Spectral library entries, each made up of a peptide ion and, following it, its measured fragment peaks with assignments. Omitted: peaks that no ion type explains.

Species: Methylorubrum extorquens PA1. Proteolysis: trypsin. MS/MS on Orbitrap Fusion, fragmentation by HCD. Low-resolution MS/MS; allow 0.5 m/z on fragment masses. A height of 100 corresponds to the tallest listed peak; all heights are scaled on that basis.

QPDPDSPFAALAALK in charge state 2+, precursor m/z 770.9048
(120.24 3.79) imm F, (147.17 10.21) y1, (198.08 3.76) a2, (208.12 5.08) b2-18, (209.08 9.06) b2-17,
(260.17 7.46) y2, (331.33 8.33) y3, (385.24 4.14) y4-17, (402.37 10.39) y4, (485.84 8.97) y10-18^2,
(515.40 5.33) y5, (535.40 4.53) b5-18, (536.36 5.12) b5-17, (586.36 8.59) y6, (601.25 11.17) y12^2,
(623.40 13.16) b6-17, (657.43 7.14) y7, (762.11 100.00) p-18^2, (901.64 25.42) y9, (902.65 12.35) y9 iso1,
(988.68 8.75) y10, (989.71 6.23) y10 iso1, (1008.50 6.54) b10-18, (1103.62 4.30) y11, (1200.70 9.28) y12,
(1263.60 7.34) b13-18
Match confidence: 0.99

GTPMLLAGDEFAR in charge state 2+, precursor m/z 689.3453
(159.14 12.52) b2, (175.19 18.09) y1, (229.15 56.15) y2-17, (238.22 12.90) b3-18, (246.21 9.16) y2,
(393.15 8.24) y3, (500.26 8.46) b5, (522.39 18.07) y4, (595.38 15.75) b6-18, (610.42 65.72) y11^2,
(666.50 21.75) b7-18, (680.42 18.02) p-18^2, (694.40 100.00) y6, (695.58 8.70) y6 iso1, (765.39 80.22) y7,
(766.22 15.43) y7 iso1, (878.46 65.04) y8, (879.62 20.08) y8 iso1, (991.63 39.72) y9, (992.59 7.55) y9 iso1,
(1122.61 13.38) y10
Match confidence: 0.99

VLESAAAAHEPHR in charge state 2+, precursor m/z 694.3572
(175.05 67.15) y1, (185.17 66.01) a2, (213.10 66.89) b2, (409.27 100.00) y3, (429.19 34.52) b4,
(553.52 32.58) b6-18, (571.17 49.09) b6, (675.26 43.97) y5, (746.40 92.64) y6, (817.46 52.51) y7,
(888.51 57.28) y8
Match confidence: 0.99